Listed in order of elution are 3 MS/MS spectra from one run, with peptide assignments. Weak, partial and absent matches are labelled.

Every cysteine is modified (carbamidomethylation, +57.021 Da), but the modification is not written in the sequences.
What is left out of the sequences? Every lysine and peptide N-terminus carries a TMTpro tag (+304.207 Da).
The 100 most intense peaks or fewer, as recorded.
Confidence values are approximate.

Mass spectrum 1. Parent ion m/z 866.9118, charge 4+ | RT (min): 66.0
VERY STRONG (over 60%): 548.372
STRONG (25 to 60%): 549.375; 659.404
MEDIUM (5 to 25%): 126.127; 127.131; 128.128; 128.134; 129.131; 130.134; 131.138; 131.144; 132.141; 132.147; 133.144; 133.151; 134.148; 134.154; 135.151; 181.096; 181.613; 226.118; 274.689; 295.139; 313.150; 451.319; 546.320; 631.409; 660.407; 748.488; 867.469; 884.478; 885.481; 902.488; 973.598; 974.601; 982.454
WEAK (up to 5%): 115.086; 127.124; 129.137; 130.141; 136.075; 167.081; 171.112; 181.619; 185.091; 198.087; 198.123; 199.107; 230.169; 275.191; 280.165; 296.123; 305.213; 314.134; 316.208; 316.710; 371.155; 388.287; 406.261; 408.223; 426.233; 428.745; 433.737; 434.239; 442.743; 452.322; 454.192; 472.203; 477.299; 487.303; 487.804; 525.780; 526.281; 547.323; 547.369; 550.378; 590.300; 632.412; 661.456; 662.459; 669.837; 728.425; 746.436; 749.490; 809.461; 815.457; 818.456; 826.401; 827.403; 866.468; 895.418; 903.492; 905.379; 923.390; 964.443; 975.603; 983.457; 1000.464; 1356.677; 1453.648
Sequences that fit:
#1 TAS(ph)ISS(ph)SPSEGTPTVGSYGCTPQSLPK, low, 45%
#2 TAS(ph)ISSS(ph)PSEGTPTVGSYGCTPQSLPK, very low, 25%
#3 TAS(ph)ISSSPSEGTPTVGSYGCT(ph)PQSLPK, very low, 5%
Same sequence; the site is what is uncertain.
Peak labels, assuming the first: 548.372 -> y(2); 549.375 -> y(2) iso1; 659.404 -> b(4)-H3PO4; 451.319 -> y(1); 295.139 -> int. PQS-H2O; 660.407 -> b(4)-H3PO4 iso1; 226.118 -> int. PQ; 274.689 -> y(2) 2+; 973.598 -> y(6); 546.320 -> b(3)-H3PO4; 133.144 -> reporter; 748.488 -> y(4); 132.141 -> reporter; 313.150 -> int. PQS; 134.154 -> reporter; 128.134 -> reporter; 974.601 -> y(6) iso1; 133.151 -> reporter; 129.131 -> reporter; 131.138 -> reporter; 127.131 -> reporter; 135.151 -> reporter; 126.127 -> reporter; 132.147 -> reporter; 131.144 -> reporter; 181.096 -> int. TP-H2O; 130.134 -> reporter; 128.128 -> reporter; 134.148 -> reporter; 127.124 -> reporter; 129.137 -> reporter; 130.141 -> reporter; 406.261 -> b(1); 746.436 -> b(5)-H3PO4; 305.213 -> intact tag; 477.299 -> b(2); 550.378 -> y(2) iso2; 661.456 -> y(3); 296.123 -> int. PSE-H2O; 487.303 -> y(6) 2+; 371.155 -> int. PSEG; 749.490 -> y(4) iso1; 136.075 -> immonium Y; 199.107 -> int. TP; 314.134 -> int. PSE; 826.401 -> b(5)-H2O; 547.323 -> b(3)-H3PO4 iso1; 487.804 -> y(6) 2+ iso1; 171.112 -> int. TP-CO; 275.191 -> y(2) 2+ iso1; 452.322 -> y(1) iso1; 167.081 -> int. SP-H2O; 185.091 -> int. SP; 426.233 -> int. PQSL; 975.603 -> y(6) iso2; 827.403 -> b(5)-H2O iso1; 662.459 -> y(3) iso1; 1000.464 -> b(7)-H3PO4; 472.203 -> int. PSEGT; 198.123 -> int. PQ-CO

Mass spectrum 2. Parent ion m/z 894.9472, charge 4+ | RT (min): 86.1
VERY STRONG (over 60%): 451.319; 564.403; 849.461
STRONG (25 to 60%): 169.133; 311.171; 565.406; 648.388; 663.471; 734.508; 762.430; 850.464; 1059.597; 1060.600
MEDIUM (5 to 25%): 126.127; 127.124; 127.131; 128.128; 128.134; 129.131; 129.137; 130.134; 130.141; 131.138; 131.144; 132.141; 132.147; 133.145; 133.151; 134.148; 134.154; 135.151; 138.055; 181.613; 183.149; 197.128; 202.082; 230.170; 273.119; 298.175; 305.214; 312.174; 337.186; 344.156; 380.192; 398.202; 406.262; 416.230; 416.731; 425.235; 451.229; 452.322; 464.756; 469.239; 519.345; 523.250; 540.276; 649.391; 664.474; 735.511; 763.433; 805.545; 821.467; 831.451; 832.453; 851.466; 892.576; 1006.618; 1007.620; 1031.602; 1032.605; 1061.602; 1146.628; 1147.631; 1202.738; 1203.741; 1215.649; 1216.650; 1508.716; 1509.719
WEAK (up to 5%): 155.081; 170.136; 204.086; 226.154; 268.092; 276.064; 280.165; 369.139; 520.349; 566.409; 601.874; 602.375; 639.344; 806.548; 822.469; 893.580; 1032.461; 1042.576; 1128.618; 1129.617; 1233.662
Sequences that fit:
#1 TLENSPISSCDTS(ph)DTEGPVPVNSAAVLK, low, 50%
#2 TLENSPISSCDTSDT(ph)EGPVPVNSAAVLK, very low, 25%
#3 TLENSPISSCDT(ph)SDTEGPVPVNSAAVLK, very low, 25%
Same sequence; the site is what is uncertain.
Peak labels, assuming the first: 564.403 -> y(2); 451.319 -> y(1); 849.461 -> b(5); 1059.597 -> b(7); 663.471 -> y(3); 169.133 -> int. PV-CO; 734.508 -> y(4); 850.464 -> b(5) iso1; 311.171 -> int. PVN; 762.430 -> b(4); 1060.600 -> b(7) iso1; 565.406 -> y(2) iso1; 648.388 -> b(3); 452.322 -> y(1) iso1; 831.451 -> b(5)-H2O; 197.128 -> int. PV; 133.145 -> reporter; 134.148 -> reporter; 134.154 -> reporter; 406.262 -> b(1); 133.151 -> reporter; 132.141 -> reporter; 398.202 -> int. PVNS; 519.345 -> b(2); 128.134 -> reporter; 664.474 -> y(3) iso1; 763.433 -> b(4) iso1; 735.511 -> y(4) iso1; 1146.628 -> b(8); 135.151 -> reporter; 129.131 -> reporter; 127.131 -> reporter; 131.144 -> reporter; 132.147 -> reporter; 540.276 -> int. PVNSAA; 128.128 -> reporter; 202.082 -> int. NS; 130.134 -> reporter; 126.127 -> reporter; 129.137 -> reporter; 821.467 -> a(5); 131.138 -> reporter; 649.391 -> b(3) iso1; 127.124 -> reporter; 130.141 -> reporter; 1147.631 -> b(8) iso1; 832.453 -> b(5)-H2O iso1; 805.545 -> y(5); 305.214 -> intact tag; 1202.738 -> y(9); 1031.602 -> a(7); 1061.602 -> b(7) iso2; 1006.618 -> y(7); 1203.741 -> y(9) iso1; 344.156 -> int. NSAA; 1509.719 -> b(11) iso1; 273.119 -> int. NSA; 892.576 -> y(6); 1508.716 -> b(11); 469.239 -> int. PVNSA; 1032.605 -> a(7) iso1; 851.466 -> b(5) iso2; 1215.649 -> b(9)-H2O; 312.174 -> int. PVN iso1; 1007.620 -> y(7) iso1; 1216.650 -> b(9)-H2O iso1; 298.175 -> int. SPI; 276.064 -> int. CD; 280.165 -> int. SPI-H2O; 602.375 -> y(9) 2+ iso1; 155.081 -> int. GP; 601.874 -> y(9) 2+; 1128.618 -> b(8)-H2O; 520.349 -> b(2) iso1; 1233.662 -> b(9); 806.548 -> y(5) iso1; 566.409 -> y(2) iso2; 1129.617 -> b(8)-H2O iso1; 893.580 -> y(6) iso1; 170.136 -> int. PV-CO iso1; 822.469 -> a(5) iso1; 1042.576 -> b(7)-NH3

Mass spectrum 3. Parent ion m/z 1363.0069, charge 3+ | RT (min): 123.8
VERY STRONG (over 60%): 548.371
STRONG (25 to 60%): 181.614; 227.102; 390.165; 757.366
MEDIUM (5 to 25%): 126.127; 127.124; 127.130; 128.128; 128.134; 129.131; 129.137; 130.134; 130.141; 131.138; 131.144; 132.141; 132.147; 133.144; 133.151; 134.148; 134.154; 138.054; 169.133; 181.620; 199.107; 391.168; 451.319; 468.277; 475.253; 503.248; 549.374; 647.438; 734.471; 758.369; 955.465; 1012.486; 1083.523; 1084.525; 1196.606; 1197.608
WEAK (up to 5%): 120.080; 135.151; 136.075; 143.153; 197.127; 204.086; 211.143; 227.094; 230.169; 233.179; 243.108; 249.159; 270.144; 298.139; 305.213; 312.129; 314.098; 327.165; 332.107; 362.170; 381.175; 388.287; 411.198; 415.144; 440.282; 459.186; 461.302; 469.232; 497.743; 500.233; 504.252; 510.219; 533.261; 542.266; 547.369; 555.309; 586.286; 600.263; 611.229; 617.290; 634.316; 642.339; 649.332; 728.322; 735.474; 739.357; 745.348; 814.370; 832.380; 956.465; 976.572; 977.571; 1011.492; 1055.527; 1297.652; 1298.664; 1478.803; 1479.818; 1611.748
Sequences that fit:
#1 YSSDPTGALTEDS(ph)IDDTFLPVPEYINQSVPK, low, 60%
#2 YSSDPTGALTEDSIDDT(ph)FLPVPEYINQSVPK, very low, 25%
#3 YSSDPTGALTEDSIDDTFLPVPEY(ph)INQSVPK, very low, 15%
Same sequence; the site is what is uncertain.
Peak labels, assuming the first: 548.371 -> y(2); 757.366 -> b(4); 390.165 -> int. PEY; 227.102 -> int. PE; 549.374 -> y(2) iso1; 1196.606 -> b(9); 1083.523 -> b(8); 758.369 -> b(4) iso1; 128.134 -> reporter; 451.319 -> y(1); 734.471 -> y(4); 131.144 -> reporter; 134.154 -> reporter; 128.128 -> reporter; 131.138 -> reporter; 127.130 -> reporter; 199.107 -> int. PT; 130.134 -> reporter; 132.147 -> reporter; 468.277 -> b(1); 130.141 -> reporter; 133.151 -> reporter; 1197.608 -> b(9) iso1; 129.137 -> reporter; 129.131 -> reporter; 1012.486 -> b(7); 126.127 -> reporter; 955.465 -> b(6); 127.124 -> reporter; 134.148 -> reporter; 503.248 -> int. PEYI; 132.141 -> reporter; 647.438 -> y(3); 1084.525 -> b(8) iso1; 133.144 -> reporter; 391.168 -> int. PEY iso1; 169.133 -> int. PV-CO; 135.151 -> reporter; 976.572 -> y(6); 305.213 -> intact tag; 197.127 -> int. PV; 243.108 -> int. NQ; 1297.652 -> b(10); 440.282 -> a(1); 617.290 -> int. PEYIN; 314.098 -> int. DDT-H2O; 745.348 -> int. PEYINQ; 1055.527 -> a(8); 136.075 -> immonium Y; 956.465 -> b(6) iso1; 332.107 -> int. DDT; 586.286 -> int. PVPEY; 555.309 -> b(2); 120.080 -> immonium F; 1298.664 -> b(10) iso1; 1478.803 -> y(10); 642.339 -> b(3); 504.252 -> int. PEYI iso1; 1479.818 -> y(10) iso1; 211.143 -> int. LP; 735.474 -> y(4) iso1; 739.357 -> b(4)-H2O; 327.165 -> int. PTGA; 977.571 -> y(6) iso1

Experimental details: The sample was obtained from Homo sapiens. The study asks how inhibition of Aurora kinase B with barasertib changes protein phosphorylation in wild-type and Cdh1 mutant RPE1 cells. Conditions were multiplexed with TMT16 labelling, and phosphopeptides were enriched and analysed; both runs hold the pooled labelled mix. The peptides come from proteins digested with trypsin. Acquisition: HCD on Orbitrap Eclipse.